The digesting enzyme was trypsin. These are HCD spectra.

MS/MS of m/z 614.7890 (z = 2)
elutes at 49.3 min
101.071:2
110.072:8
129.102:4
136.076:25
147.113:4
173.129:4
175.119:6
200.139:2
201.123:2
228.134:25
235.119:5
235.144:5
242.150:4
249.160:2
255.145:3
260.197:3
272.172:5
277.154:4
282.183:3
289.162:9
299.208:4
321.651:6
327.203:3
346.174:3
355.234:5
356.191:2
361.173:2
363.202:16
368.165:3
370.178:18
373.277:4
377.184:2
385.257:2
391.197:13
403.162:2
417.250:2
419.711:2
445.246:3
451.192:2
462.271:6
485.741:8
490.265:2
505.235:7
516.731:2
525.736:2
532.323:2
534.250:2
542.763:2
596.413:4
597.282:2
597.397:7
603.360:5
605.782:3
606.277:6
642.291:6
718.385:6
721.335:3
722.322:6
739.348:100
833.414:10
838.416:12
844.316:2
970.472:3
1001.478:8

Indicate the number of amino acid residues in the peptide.
11 residues in total.

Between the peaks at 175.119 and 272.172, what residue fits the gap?
Gap 97.053: proline (P), residue mass 97.053.

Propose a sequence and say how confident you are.
GSNHDDAFLPR (almost certain)

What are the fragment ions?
[(110.072, "imm H"), (175.119, "y(1)"), (255.145, "y(2)-NH3"), (272.172, "y(2)"), (385.257, "y(3)"), (485.741, "y(8)++"), (532.323, "y(4)"), (534.250, "y(9)-NH3++"), (542.763, "y(9)++"), (603.360, "y(5)"), (605.782, "prec-H2O++"), (606.277, "prec-NH3++"), (718.385, "y(6)"), (833.414, "y(7)"), (844.316, "b(8)"), (970.472, "y(8)")]

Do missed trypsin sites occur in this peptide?
None.

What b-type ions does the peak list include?
b8.

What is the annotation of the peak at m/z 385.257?
That's y(3) at m/z 385.257, in other words the last 3 residues (LPR), charge 1+.

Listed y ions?
y1, y2, y3, y4, y5, y6, y7, y8 and y9.